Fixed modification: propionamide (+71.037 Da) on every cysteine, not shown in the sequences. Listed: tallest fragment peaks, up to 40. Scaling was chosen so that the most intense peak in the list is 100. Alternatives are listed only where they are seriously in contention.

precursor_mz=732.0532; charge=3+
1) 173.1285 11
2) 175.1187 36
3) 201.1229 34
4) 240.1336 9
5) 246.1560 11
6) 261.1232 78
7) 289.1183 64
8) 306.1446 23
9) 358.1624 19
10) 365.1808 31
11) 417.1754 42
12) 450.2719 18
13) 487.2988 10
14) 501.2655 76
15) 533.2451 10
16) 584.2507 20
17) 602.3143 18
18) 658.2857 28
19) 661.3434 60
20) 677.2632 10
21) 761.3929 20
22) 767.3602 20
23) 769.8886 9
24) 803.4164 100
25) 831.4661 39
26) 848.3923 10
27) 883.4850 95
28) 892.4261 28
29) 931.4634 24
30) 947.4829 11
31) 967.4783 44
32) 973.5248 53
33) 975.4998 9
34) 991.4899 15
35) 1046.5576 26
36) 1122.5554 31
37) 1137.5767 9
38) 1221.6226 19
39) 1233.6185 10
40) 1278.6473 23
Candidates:
#1 AGESVLVHGASGGVGLAACQIAR: high, 90%
Modified residues: only the fixed ones
Chemical formula: C92H156N30O30S
Matched intensity: 31%
Cleavages seen: 9 of 22
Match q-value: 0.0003
Protein match: Quinone oxidoreductase (CRYZ, Q08257)
Position in protein: 148-170
Observed mass: 2193.138 Da
Order not fixed by the main ion series: A1-V7, H8-G13, Q20-I21
Annotated peaks:
y1	175.12
y2	246.16
y4	487.30
b14-H2O 2+	602.31
y5	661.34
y16 2+	769.89
y7	803.42
y9	973.52
b13	1122.56
b14	1221.62
b15	1278.65

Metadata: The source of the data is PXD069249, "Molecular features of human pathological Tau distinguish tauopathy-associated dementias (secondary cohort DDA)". Sample from Homo sapiens. The sample: material: brain tissue, Brodmann area 39; extract: sarkosyl-insoluble fraction; clinical group: Pick's disease. Digestion enzyme: trypsin. Recorded with HCD fragmentation (instrument: Q Exactive HF).